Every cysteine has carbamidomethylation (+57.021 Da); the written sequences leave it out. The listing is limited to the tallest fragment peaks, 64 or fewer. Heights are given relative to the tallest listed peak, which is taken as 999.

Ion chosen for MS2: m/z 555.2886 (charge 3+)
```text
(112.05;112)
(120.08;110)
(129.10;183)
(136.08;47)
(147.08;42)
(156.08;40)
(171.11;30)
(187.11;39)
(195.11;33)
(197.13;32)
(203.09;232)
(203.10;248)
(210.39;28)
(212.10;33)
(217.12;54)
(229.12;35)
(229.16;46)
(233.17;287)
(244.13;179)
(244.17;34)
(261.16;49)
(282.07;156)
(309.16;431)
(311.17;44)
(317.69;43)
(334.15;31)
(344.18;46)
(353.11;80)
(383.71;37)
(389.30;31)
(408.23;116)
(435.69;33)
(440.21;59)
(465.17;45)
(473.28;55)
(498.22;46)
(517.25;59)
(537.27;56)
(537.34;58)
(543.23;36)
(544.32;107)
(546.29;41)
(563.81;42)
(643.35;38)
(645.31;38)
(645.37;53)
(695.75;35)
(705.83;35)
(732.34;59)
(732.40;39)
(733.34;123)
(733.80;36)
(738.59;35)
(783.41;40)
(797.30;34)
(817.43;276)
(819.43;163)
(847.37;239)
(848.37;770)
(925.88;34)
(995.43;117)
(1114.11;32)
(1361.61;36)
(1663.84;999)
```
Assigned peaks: 129.10 b2²⁺; 317.69 b6-H3PO4²⁺; 473.28 y4; 544.32 y5; 563.81 y11²⁺; 645.37 y6; 732.34 b6; 732.40 y7; 819.43 y8
Ranking:
#1 KKNS[Phospho]PPISSTAAQVR | 90%
Monoisotopic mass: 1662.8454 Da
Cleavages seen: 8 of 14

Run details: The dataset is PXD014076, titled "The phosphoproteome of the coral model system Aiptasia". The specimen is from Exaiptasia diaphana. The protein sample was treated with trypsin for digestion. Fragment m/z values are singly charged equivalents where a charge could be assigned, and as recorded otherwise.